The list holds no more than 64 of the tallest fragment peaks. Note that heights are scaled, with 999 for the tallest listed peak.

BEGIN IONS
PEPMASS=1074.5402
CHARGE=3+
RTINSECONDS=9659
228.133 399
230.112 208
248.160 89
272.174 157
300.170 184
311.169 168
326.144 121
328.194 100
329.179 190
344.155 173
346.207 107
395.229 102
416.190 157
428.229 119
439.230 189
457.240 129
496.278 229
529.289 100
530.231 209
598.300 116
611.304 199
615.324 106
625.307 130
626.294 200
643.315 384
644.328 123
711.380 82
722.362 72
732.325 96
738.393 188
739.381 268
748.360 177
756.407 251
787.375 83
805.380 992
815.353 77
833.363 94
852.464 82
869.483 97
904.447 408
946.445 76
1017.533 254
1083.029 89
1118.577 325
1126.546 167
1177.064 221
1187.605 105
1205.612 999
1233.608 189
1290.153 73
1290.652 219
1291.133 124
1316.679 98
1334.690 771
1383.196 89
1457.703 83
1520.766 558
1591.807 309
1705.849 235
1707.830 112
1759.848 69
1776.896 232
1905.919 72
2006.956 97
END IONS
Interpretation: unidentified

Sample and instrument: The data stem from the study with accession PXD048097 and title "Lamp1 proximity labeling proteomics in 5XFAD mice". Organism of origin: Mus musculus. Digested with trypsin. Acquired on Q Exactive with HCD.